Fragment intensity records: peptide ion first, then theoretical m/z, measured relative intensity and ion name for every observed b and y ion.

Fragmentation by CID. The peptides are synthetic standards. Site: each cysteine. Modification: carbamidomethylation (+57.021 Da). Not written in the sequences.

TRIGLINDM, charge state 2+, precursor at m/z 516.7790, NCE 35
1) productMz: 150.058 i: 5 assignment: y1
2) productMz: 258.156 i: 30 assignment: b2
3) productMz: 265.085 i: 29 assignment: y2
4) productMz: 327.719 i: 1 assignment: b6++
5) productMz: 371.240 i: 13 assignment: b3
6) productMz: 379.128 i: 43 assignment: y3
7) productMz: 384.740 i: 5 assignment: b7++
8) productMz: 428.262 i: 14 assignment: b4
9) productMz: 442.253 i: 50 assignment: b8++
10) productMz: 466.255 i: 2 assignment: y8++
11) productMz: 492.212 i: 43 assignment: y4
12) productMz: 541.346 i: 67 assignment: b5
13) productMz: 605.296 i: 5 assignment: y5
14) productMz: 654.430 i: 100 assignment: b6
15) productMz: 662.318 i: 7 assignment: y6
16) productMz: 768.473 i: 50 assignment: b7
17) productMz: 775.402 i: 41 assignment: y7
18) productMz: 883.500 i: 34 assignment: b8

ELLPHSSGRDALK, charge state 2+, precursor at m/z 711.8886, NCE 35
1) productMz: 243.134 i: 4 assignment: b2
2) productMz: 331.234 i: 7 assignment: y3
3) productMz: 485.757 i: 16 assignment: y9++
4) productMz: 534.283 i: 100 assignment: y10++
5) productMz: 582.294 i: 7 assignment: b11++
6) productMz: 590.330 i: 7 assignment: b5
7) productMz: 590.825 i: 20 assignment: y11++
8) productMz: 638.836 i: 24 assignment: b12++
9) productMz: 647.367 i: 24 assignment: y12++
10) productMz: 659.383 i: 4 assignment: y6
11) productMz: 677.362 i: 2 assignment: b6
12) productMz: 746.416 i: 7 assignment: y7
13) productMz: 833.448 i: 18 assignment: y8
14) productMz: 970.506 i: 4 assignment: y9
15) productMz: 1067.559 i: 27 assignment: y10
16) productMz: 1092.543 i: 9 assignment: b10
17) productMz: 1163.580 i: 2 assignment: b11
18) productMz: 1276.664 i: 7 assignment: b12

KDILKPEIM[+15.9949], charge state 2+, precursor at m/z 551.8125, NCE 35
1) productMz: 166.053 i: 6 assignment: y1
2) productMz: 244.129 i: 18 assignment: b2
3) productMz: 279.137 i: 14 assignment: y2
4) productMz: 357.213 i: 19 assignment: b3
5) productMz: 469.289 i: 12 assignment: b8++
6) productMz: 470.297 i: 32 assignment: b4
7) productMz: 487.765 i: 3 assignment: y8++
8) productMz: 505.233 i: 100 assignment: y4
9) productMz: 598.392 i: 59 assignment: b5
10) productMz: 633.328 i: 41 assignment: y5
11) productMz: 695.445 i: 1 assignment: b6
12) productMz: 746.412 i: 41 assignment: y6
13) productMz: 824.488 i: 12 assignment: b7
14) productMz: 859.496 i: 43 assignment: y7
15) productMz: 937.572 i: 26 assignment: b8
16) productMz: 974.523 i: 93 assignment: y8

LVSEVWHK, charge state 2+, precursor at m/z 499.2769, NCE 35
1) productMz: 147.113 i: 1 assignment: y1
2) productMz: 213.160 i: 17 assignment: b2
3) productMz: 284.172 i: 3 assignment: y2
4) productMz: 285.163 i: 1 assignment: y4++
5) productMz: 300.192 i: 2 assignment: b3
6) productMz: 393.201 i: 36 assignment: y6++
7) productMz: 426.224 i: 2 assignment: b7++
8) productMz: 429.234 i: 5 assignment: b4
9) productMz: 442.735 i: 16 assignment: y7++
10) productMz: 470.251 i: 12 assignment: y3
11) productMz: 528.303 i: 2 assignment: b5
12) productMz: 569.319 i: 11 assignment: y4
13) productMz: 698.362 i: 8 assignment: y5
14) productMz: 714.382 i: 1 assignment: b6
15) productMz: 785.394 i: 100 assignment: y6
16) productMz: 851.441 i: 8 assignment: b7
17) productMz: 884.462 i: 3 assignment: y7

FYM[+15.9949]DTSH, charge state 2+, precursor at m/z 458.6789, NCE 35
1) productMz: 156.077 i: 6 assignment: y1
2) productMz: 243.109 i: 4 assignment: y2
3) productMz: 303.613 i: 2 assignment: y5++
4) productMz: 311.139 i: 24 assignment: b2
5) productMz: 344.156 i: 8 assignment: y3
6) productMz: 385.145 i: 18 assignment: y6++
7) productMz: 573.201 i: 5 assignment: b4
8) productMz: 606.219 i: 100 assignment: y5
9) productMz: 674.249 i: 1 assignment: b5
10) productMz: 761.281 i: 1 assignment: b6
11) productMz: 769.282 i: 12 assignment: y6

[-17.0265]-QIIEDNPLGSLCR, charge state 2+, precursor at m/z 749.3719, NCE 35
1) productMz: 335.150 i: 25 assignment: y2
2) productMz: 338.207 i: 13 assignment: b3
3) productMz: 353.189 i: 1 assignment: y6++
4) productMz: 401.716 i: 4 assignment: y7++
5) productMz: 448.234 i: 31 assignment: y3
6) productMz: 458.737 i: 1 assignment: y8++
7) productMz: 467.250 i: 15 assignment: b4
8) productMz: 516.251 i: 2 assignment: y9++
9) productMz: 535.266 i: 45 assignment: y4
10) productMz: 580.772 i: 52 assignment: y10++
11) productMz: 582.277 i: 13 assignment: b5
12) productMz: 592.287 i: 99 assignment: y5
13) productMz: 637.314 i: 55 assignment: y11++
14) productMz: 693.856 i: 2 assignment: y12++
15) productMz: 696.320 i: 48 assignment: b6
16) productMz: 705.371 i: 9 assignment: y6
17) productMz: 793.373 i: 13 assignment: b7
18) productMz: 802.424 i: 100 assignment: y7
19) productMz: 906.457 i: 35 assignment: b8
20) productMz: 916.467 i: 24 assignment: y8
21) productMz: 963.478 i: 24 assignment: b9
22) productMz: 1031.494 i: 20 assignment: y9
23) productMz: 1050.510 i: 15 assignment: b10
24) productMz: 1160.536 i: 8 assignment: y10
25) productMz: 1163.594 i: 2 assignment: b11
26) productMz: 1323.625 i: 7 assignment: b12

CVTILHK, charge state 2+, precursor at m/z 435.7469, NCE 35
1) productMz: 147.113 i: 10 assignment: y1
2) productMz: 260.106 i: 24 assignment: b2
3) productMz: 284.172 i: 7 assignment: y2
4) productMz: 361.154 i: 7 assignment: b3
5) productMz: 397.256 i: 14 assignment: y3
6) productMz: 510.340 i: 7 assignment: y4
7) productMz: 587.322 i: 10 assignment: b5
8) productMz: 611.388 i: 100 assignment: y5
9) productMz: 724.381 i: 24 assignment: b6

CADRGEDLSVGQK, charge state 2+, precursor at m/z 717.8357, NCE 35
1) productMz: 232.075 i: 1 assignment: b2
2) productMz: 275.171 i: 2 assignment: y2
3) productMz: 316.192 i: 1 assignment: y6++
4) productMz: 332.193 i: 26 assignment: y3
5) productMz: 347.102 i: 3 assignment: b3
6) productMz: 431.261 i: 15 assignment: y4
7) productMz: 459.193 i: 2 assignment: b8++
8) productMz: 502.709 i: 4 assignment: b9++
9) productMz: 503.203 i: 9 assignment: b4
10) productMz: 518.293 i: 17 assignment: y5
11) productMz: 544.788 i: 42 assignment: y10++
12) productMz: 552.243 i: 1 assignment: b10++
13) productMz: 560.225 i: 2 assignment: b5
14) productMz: 580.754 i: 1 assignment: b11++
15) productMz: 602.302 i: 9 assignment: y11++
16) productMz: 631.377 i: 81 assignment: y6
17) productMz: 637.820 i: 1 assignment: y12++
18) productMz: 644.783 i: 3 assignment: b12++
19) productMz: 689.267 i: 20 assignment: b6
20) productMz: 746.404 i: 9 assignment: y7
21) productMz: 804.294 i: 100 assignment: b7
22) productMz: 875.447 i: 1 assignment: y8
23) productMz: 917.378 i: 23 assignment: b8
24) productMz: 932.468 i: 10 assignment: y9
25) productMz: 1004.410 i: 27 assignment: b9
26) productMz: 1088.569 i: 4 assignment: y10
27) productMz: 1103.479 i: 50 assignment: b10
28) productMz: 1160.500 i: 21 assignment: b11
29) productMz: 1203.596 i: 2 assignment: y11
30) productMz: 1288.559 i: 26 assignment: b12

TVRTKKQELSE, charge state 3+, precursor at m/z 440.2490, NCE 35
1) productMz: 148.060 i: 15 assignment: y1
2) productMz: 235.092 i: 10 assignment: y2
3) productMz: 357.224 i: 5 assignment: b3
4) productMz: 431.237 i: 5 assignment: y7++
5) productMz: 477.219 i: 5 assignment: y4
6) productMz: 486.285 i: 10 assignment: b8++
7) productMz: 542.827 i: 44 assignment: b9++
8) productMz: 559.812 i: 8 assignment: y9++
9) productMz: 586.367 i: 100 assignment: b5

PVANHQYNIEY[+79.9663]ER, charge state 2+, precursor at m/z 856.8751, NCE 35
1) productMz: 304.162 i: 1 assignment: y2
2) productMz: 382.208 i: 2 assignment: b4
3) productMz: 519.267 i: 6 assignment: b5
4) productMz: 547.191 i: 8 assignment: y3
5) productMz: 597.745 i: 1 assignment: y8++
6) productMz: 647.326 i: 8 assignment: b6
7) productMz: 666.274 i: 8 assignment: y9++
8) productMz: 676.234 i: 6 assignment: y4
9) productMz: 705.298 i: 1 assignment: b11++
10) productMz: 723.296 i: 6 assignment: y10++
11) productMz: 758.814 i: 12 assignment: y11++
12) productMz: 769.819 i: 1 assignment: b12++
13) productMz: 789.318 i: 23 assignment: y5
14) productMz: 808.349 i: 100 assignment: y12++
15) productMz: 810.389 i: 8 assignment: b7
16) productMz: 903.361 i: 11 assignment: y6
17) productMz: 924.432 i: 4 assignment: b8
18) productMz: 1037.516 i: 5 assignment: b9
19) productMz: 1066.424 i: 19 assignment: y7
20) productMz: 1166.559 i: 6 assignment: b10
21) productMz: 1331.542 i: 5 assignment: y9
22) productMz: 1409.589 i: 1 assignment: b11
23) productMz: 1445.585 i: 2 assignment: y10
24) productMz: 1538.631 i: 5 assignment: b12

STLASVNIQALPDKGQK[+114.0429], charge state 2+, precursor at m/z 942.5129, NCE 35
1) productMz: 373.208 i: 1 assignment: b4
2) productMz: 446.236 i: 5 assignment: y3
3) productMz: 574.331 i: 9 assignment: y4
4) productMz: 673.352 i: 1 assignment: b7
5) productMz: 689.358 i: 2 assignment: y5
6) productMz: 756.412 i: 4 assignment: y13++
7) productMz: 786.436 i: 100 assignment: b8
8) productMz: 791.931 i: 4 assignment: y14++
9) productMz: 848.473 i: 3 assignment: y15++
10) productMz: 899.495 i: 22 assignment: y7
11) productMz: 914.494 i: 2 assignment: b9
12) productMz: 970.532 i: 15 assignment: y8
13) productMz: 985.531 i: 5 assignment: b10
14) productMz: 1098.590 i: 18 assignment: y9
15) productMz: 1211.674 i: 7 assignment: y10
16) productMz: 1310.695 i: 1 assignment: b13
17) productMz: 1325.717 i: 16 assignment: y11
18) productMz: 1424.786 i: 3 assignment: y12
19) productMz: 1495.812 i: 2 assignment: b15
20) productMz: 1511.818 i: 4 assignment: y13
21) productMz: 1623.870 i: 8 assignment: b16

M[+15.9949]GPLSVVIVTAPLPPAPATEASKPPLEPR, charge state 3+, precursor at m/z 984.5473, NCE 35
1) productMz: 601.301 i: 1 assignment: b6
2) productMz: 700.370 i: 1 assignment: b7
3) productMz: 708.404 i: 3 assignment: y6
4) productMz: 813.454 i: 3 assignment: b8
5) productMz: 829.449 i: 16 assignment: y16++
6) productMz: 912.522 i: 8 assignment: b9
7) productMz: 934.517 i: 100 assignment: y18++
8) productMz: 970.036 i: 19 assignment: y19++
9) productMz: 1013.570 i: 4 assignment: b10
10) productMz: 1020.560 i: 25 assignment: y20++
11) productMz: 1070.094 i: 15 assignment: y21++
12) productMz: 1084.607 i: 12 assignment: b11
13) productMz: 1126.636 i: 11 assignment: y22++
14) productMz: 1176.170 i: 13 assignment: y23++
15) productMz: 1225.704 i: 4 assignment: y24++
16) productMz: 1269.220 i: 2 assignment: y25++
17) productMz: 1294.744 i: 1 assignment: b13
18) productMz: 1295.695 i: 1 assignment: y12

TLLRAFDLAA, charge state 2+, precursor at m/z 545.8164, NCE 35
1) productMz: 161.092 i: 1 assignment: y2
2) productMz: 215.139 i: 2 assignment: b2
3) productMz: 274.176 i: 1 assignment: y3
4) productMz: 389.203 i: 3 assignment: y4
5) productMz: 465.774 i: 18 assignment: b8++
6) productMz: 484.324 i: 3 assignment: b4
7) productMz: 501.293 i: 100 assignment: b9++
8) productMz: 536.271 i: 2 assignment: y5
9) productMz: 555.361 i: 3 assignment: b5
10) productMz: 702.430 i: 7 assignment: b6
11) productMz: 763.410 i: 1 assignment: y7
12) productMz: 817.457 i: 6 assignment: b7
13) productMz: 876.494 i: 7 assignment: y8
14) productMz: 930.541 i: 18 assignment: b8
15) productMz: 1001.578 i: 1 assignment: b9

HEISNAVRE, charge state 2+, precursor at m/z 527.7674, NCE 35
1) productMz: 267.109 i: 45 assignment: b2
2) productMz: 304.162 i: 4 assignment: y2
3) productMz: 380.193 i: 11 assignment: b3
4) productMz: 403.230 i: 4 assignment: y3
5) productMz: 454.241 i: 13 assignment: b8++
6) productMz: 467.225 i: 2 assignment: b4
7) productMz: 474.267 i: 6 assignment: y4
8) productMz: 581.268 i: 2 assignment: b5
9) productMz: 588.310 i: 6 assignment: y5
10) productMz: 652.305 i: 3 assignment: b6
11) productMz: 675.342 i: 44 assignment: y6
12) productMz: 751.373 i: 4 assignment: b7
13) productMz: 788.426 i: 100 assignment: y7
14) productMz: 917.469 i: 33 assignment: y8